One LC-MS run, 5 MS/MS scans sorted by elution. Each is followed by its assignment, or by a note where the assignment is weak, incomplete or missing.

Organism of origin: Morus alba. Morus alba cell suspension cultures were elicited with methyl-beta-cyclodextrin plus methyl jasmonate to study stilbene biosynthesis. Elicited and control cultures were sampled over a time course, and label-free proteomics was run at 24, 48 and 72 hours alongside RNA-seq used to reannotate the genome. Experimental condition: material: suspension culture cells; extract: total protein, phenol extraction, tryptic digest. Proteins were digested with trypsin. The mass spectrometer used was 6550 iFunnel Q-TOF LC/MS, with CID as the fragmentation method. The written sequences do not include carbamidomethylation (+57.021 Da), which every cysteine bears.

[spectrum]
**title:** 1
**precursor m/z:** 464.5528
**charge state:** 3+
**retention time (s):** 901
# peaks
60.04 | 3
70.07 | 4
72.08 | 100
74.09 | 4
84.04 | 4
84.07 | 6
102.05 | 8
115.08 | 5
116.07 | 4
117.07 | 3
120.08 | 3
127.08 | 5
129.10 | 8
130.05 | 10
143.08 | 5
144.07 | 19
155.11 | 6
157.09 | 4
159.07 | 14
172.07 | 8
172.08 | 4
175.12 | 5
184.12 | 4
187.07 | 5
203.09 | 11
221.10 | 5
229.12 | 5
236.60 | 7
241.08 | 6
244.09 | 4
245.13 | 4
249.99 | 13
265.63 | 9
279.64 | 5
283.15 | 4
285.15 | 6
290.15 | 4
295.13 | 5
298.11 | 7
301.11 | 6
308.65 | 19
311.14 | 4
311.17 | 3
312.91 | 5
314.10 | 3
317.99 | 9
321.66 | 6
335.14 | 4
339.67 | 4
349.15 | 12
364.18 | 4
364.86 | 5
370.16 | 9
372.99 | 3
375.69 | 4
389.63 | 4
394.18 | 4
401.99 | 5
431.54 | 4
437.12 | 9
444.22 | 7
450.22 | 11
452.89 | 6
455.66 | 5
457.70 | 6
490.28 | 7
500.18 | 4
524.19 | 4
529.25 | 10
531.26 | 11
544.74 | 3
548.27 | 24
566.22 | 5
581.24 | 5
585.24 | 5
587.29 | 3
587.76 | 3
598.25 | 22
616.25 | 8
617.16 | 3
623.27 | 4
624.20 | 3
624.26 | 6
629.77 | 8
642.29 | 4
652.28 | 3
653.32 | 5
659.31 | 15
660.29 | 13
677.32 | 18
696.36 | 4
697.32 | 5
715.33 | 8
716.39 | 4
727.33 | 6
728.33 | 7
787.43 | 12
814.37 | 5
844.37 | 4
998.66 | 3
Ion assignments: [(175.12, "y1 +R"), (290.15, "y2 +D"), (548.27, "y4 +SK(+43.01)"), (677.32, "y5 +E"), (157.09, "b2 +VG"), (616.25, "b7"), (715.33, "b8 +V"), (844.37, "b9 +E"), (444.22, "y3-NH3"), (531.26, "y4-NH3"), (659.31, "y5-H2O"), (660.29, "y5-NH3"), (544.74, "y10-H2O 2+"), (598.25, "b7-H2O"), (697.32, "b8-H2O"), (129.10, "a2"), (60.04, "S immonium"), (72.08, "V immonium"), (84.04, "E-H2O immonium"), (102.05, "E immonium")]
Peptide matches:
- VGEEGGSVESK(+43.01)DR (probable)
Intensity explained: 37%
Cleavages seen: 6 of 12
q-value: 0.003
Observed mass: 1390.637 Da
Stretches of unproven order: V1-G2, E3-S7, S10-K11

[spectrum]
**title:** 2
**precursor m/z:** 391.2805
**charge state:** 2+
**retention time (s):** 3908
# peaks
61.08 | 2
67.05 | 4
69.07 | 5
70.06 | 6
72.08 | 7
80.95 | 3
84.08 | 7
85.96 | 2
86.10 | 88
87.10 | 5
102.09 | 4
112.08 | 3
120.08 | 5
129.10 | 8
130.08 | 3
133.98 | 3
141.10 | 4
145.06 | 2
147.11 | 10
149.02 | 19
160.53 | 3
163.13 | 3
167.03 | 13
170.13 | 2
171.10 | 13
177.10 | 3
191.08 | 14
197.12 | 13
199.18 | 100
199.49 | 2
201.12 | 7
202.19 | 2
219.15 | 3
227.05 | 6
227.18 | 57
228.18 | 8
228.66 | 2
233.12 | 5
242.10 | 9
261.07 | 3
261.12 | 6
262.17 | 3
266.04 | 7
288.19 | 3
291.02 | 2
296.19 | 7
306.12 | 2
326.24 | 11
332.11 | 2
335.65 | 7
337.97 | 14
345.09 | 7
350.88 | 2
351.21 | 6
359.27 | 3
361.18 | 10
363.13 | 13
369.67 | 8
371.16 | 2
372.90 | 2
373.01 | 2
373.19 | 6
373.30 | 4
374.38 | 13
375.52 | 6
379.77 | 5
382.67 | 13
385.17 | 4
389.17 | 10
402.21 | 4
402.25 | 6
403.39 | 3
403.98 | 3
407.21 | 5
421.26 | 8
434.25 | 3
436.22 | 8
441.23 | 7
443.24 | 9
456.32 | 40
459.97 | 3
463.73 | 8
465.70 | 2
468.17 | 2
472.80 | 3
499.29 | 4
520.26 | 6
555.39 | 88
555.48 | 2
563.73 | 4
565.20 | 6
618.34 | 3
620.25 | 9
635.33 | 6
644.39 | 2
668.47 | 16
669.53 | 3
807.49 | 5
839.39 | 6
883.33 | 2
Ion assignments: [(147.11, "y1 +K"), (359.27, "y3 +VL"), (456.32, "y4 +P"), (555.39, "y5 +V"), (668.47, "y6 +I"), (227.18, "b2 +LI"), (326.24, "b3 +V"), (130.08, "y1-NH3"), (199.18, "a2"), (72.08, "V immonium"), (86.10, "L/I immonium")]
Peptide matches:
- LIVPVLK (probable)
Intensity explained: 46%
Cleavages seen: 5 of 6
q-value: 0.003
Observed mass: 780.546 Da
Stretches of unproven order: V5-L6

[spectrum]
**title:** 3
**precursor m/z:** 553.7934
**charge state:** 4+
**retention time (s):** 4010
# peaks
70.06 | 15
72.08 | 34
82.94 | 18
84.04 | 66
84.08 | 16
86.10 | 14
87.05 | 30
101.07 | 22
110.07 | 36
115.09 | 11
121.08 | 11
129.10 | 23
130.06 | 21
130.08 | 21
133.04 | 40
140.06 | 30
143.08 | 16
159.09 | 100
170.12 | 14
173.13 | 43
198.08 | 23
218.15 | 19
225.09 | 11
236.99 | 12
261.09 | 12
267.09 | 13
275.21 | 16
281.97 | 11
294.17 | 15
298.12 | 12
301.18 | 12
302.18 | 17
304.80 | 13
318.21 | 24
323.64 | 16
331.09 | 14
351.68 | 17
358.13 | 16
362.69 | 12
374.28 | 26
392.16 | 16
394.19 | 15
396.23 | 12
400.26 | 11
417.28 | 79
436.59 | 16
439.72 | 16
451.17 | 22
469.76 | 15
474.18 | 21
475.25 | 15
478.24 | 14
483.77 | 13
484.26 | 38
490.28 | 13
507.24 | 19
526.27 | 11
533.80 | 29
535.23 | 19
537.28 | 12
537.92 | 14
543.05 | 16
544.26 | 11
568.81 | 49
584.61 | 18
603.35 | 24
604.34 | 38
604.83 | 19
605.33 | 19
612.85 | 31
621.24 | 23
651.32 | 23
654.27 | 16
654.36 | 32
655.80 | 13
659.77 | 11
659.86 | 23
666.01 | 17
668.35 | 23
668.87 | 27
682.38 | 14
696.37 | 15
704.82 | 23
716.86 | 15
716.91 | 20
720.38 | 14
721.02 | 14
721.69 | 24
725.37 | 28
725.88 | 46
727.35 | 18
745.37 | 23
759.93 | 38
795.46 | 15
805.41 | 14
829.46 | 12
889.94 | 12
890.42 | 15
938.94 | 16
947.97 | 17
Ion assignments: [(318.21, "y2 +K(+43.01)K"), (417.28, "y3 +V"), (603.35, "y4 +W"), (302.18, "y4 2+"), (682.38, "b6"), (829.46, "b7 +F"), (568.81, "b10 2+ +HVA"), (604.34, "b11 2+ +A"), (668.35, "b12 2+ +Q"), (725.37, "b13 2+ +N"), (805.41, "b14 2+ +C"), (537.28, "b14 3+"), (947.97, "b16 2+ +WV"), (129.10, "y1-H2O"), (130.08, "y1-NH3"), (301.18, "y2-NH3"), (400.26, "y3-NH3"), (475.25, "b8-NH3 2+"), (889.94, "b15-NH3 2+"), (173.13, "a2"), (474.18, "int(AQNC)"), (70.06, "P immonium"), (72.08, "V immonium"), (84.04, "Q-NH3 immonium"), (86.10, "L/I immonium"), (87.05, "N immonium"), (101.07, "Q immonium"), (110.07, "H immonium"), (133.04, "C(cam) immonium"), (159.09, "W immonium"), (725.88, "b13 2+ isotope")]
Peptide matches:
- SLLRPDFHVAAQNCWVK(+43.01)K (likely)
- SLLRPDFHVAAQNCWVKK(+43.01) (unlikely)
Observed mass: 2211.144 Da

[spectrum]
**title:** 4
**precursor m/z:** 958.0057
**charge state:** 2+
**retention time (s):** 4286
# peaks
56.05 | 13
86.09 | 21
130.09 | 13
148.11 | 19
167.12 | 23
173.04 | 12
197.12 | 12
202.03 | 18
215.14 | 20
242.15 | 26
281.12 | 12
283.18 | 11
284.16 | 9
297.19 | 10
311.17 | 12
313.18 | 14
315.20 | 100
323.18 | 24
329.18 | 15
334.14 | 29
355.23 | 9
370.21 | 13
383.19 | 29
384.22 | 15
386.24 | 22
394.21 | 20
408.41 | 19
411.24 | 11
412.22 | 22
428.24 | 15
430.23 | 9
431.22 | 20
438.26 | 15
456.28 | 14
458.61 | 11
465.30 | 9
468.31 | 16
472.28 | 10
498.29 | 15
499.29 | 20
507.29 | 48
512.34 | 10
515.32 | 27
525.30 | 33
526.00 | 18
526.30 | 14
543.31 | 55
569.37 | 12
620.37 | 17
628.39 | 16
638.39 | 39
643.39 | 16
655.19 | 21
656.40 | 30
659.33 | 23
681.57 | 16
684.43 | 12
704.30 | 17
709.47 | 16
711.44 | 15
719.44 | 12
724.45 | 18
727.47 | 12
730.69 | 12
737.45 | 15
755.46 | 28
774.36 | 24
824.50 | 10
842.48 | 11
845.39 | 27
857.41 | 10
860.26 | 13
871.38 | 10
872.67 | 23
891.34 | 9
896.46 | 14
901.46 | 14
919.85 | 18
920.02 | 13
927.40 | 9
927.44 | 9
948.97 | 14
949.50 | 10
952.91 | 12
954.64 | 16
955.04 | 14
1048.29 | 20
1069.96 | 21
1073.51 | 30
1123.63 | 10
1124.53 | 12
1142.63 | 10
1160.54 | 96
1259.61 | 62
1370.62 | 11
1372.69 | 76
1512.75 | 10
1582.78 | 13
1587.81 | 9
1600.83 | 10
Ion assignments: none
Peptide matches: unassigned
Observed mass: 1913.997 Da

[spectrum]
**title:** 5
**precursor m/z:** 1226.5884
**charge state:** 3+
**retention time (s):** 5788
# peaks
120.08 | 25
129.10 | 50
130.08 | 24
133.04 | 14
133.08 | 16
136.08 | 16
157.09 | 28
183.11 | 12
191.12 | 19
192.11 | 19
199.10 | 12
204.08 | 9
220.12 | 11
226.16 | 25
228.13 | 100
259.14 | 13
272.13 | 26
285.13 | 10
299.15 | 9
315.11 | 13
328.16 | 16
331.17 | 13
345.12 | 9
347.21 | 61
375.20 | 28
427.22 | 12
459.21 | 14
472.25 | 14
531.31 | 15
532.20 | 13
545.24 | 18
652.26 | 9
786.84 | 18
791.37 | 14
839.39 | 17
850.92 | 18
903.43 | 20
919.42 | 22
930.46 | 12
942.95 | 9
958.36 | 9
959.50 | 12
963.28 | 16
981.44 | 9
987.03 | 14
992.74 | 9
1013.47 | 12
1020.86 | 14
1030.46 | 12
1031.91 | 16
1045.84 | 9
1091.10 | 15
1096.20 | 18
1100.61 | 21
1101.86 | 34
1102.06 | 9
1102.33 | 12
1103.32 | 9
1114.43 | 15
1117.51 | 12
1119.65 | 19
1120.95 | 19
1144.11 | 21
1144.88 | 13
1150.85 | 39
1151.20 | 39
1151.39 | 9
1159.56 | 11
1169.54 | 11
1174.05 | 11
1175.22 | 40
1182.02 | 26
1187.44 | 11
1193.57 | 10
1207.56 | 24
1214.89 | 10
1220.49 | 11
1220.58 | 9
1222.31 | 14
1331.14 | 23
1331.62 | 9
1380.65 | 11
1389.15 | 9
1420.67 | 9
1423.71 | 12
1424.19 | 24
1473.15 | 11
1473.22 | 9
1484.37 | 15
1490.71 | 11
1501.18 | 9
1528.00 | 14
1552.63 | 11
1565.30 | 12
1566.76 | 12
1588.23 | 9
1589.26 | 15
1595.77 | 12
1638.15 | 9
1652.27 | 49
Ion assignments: [(531.31, "y5"), (1490.71, "y14"), (850.92, "y16 2+ +PL"), (1423.71, "y26 2+"), (1473.22, "y27 2+ +V"), (1652.27, "y30 2+ +PTC"), (157.09, "b2 +GV"), (228.13, "b3 +A"), (375.20, "b4 +F"), (472.25, "b5 +P"), (919.42, "b9"), (130.08, "y1-NH3"), (1207.56, "y22-H2O 2+"), (129.10, "a2"), (347.21, "a4"), (1220.58, "prec-H2O 3+"), (532.20, "int(CHFS)"), (545.24, "int(PTCVS)"), (120.08, "F immonium"), (133.04, "C(cam) immonium")]
Peptide matches:
- GVAFPTCVSVNNTVCHFSPLASD(+14.02)ESVLEDGDIVK (unlikely)
- GVAFPTCVSVNNTVCHFSPLASDESVLED(+14.02)GDIVK (unlikely)
- GVAFPTCVSVNNTVCHFSPLASDESVLE(+14.02)DGDIVK (unlikely)
- GVAFPTCVSVNNTVCHFSPLASDE(+14.02)SVLEDGDIVK (unlikely)
Observed mass: 3676.743 Da